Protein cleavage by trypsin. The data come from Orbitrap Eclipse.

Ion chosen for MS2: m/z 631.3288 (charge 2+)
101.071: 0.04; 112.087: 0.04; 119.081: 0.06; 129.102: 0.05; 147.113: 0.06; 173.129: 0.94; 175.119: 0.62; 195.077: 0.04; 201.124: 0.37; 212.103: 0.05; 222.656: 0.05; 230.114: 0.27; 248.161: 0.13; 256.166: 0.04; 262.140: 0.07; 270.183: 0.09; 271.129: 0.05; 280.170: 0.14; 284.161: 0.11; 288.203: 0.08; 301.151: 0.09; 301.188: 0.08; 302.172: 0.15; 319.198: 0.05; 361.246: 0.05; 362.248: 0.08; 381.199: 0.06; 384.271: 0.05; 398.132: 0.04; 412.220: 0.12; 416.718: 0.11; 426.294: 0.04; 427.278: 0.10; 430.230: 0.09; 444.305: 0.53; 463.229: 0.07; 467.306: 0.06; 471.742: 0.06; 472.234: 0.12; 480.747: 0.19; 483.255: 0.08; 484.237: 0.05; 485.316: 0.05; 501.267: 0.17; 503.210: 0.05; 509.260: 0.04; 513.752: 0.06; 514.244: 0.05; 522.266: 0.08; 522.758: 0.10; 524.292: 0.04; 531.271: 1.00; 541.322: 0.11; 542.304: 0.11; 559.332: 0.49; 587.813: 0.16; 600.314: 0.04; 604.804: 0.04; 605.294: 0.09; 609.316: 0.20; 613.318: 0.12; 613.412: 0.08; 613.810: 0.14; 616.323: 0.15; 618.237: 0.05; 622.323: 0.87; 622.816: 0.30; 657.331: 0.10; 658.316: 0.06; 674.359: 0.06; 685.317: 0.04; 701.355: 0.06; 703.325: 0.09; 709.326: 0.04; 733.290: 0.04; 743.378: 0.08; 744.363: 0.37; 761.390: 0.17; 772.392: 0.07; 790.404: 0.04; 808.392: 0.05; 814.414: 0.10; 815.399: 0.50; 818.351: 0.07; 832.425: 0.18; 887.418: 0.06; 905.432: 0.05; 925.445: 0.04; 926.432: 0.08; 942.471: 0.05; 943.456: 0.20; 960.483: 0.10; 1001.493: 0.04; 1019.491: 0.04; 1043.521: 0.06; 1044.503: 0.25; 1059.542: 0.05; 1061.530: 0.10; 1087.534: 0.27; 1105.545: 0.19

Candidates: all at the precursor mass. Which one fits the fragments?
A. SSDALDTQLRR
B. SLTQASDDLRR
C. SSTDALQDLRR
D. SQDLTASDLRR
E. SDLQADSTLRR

The answer is B.

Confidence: 99%
Ion assignments: y1 at 175.119, y3 at 444.305, y4 at 559.332, y5 at 674.359, y6 at 761.390, y6²⁺ at 381.199, y7 at 832.425, y7²⁺ at 416.718, y8 at 960.483, y8²⁺ at 480.747, y9 at 1061.530, y9²⁺ at 531.271, y10²⁺ at 587.813, b2 at 201.124, b3 at 302.172, b4 at 430.230, b5 at 501.267, b7 at 703.325, b8 at 818.351, b10 at 1087.534, y3-H2O at 426.294, y3-NH3 at 427.278, y4-H2O at 541.322, y4-NH3 at 542.304, y5-NH3 at 657.331, y6-H2O at 743.378, y6-NH3 at 744.363, y7-H2O at 814.414, y7-NH3 at 815.399, y8-H2O at 942.471, y8-NH3 at 943.456, y8-H2O²⁺ at 471.742, y8-NH3²⁺ at 472.234, y9-H2O at 1043.521, y9-NH3 at 1044.503, y9-H2O²⁺ at 522.266, y9-NH3²⁺ at 522.758, b3-H2O at 284.161, b4-H2O at 412.220, b5-H2O at 483.255, b5-NH3 at 484.237, b7-H2O at 685.317, a2 at 173.129, a10 at 1059.542, parent-H2O²⁺ at 622.323, parent-NH3²⁺ at 622.816, int(TQ-H2O) at 212.103, int(TQ) at 230.114, int(TQA) at 301.151, Q immonium at 101.071, R-NH3 immonium at 112.087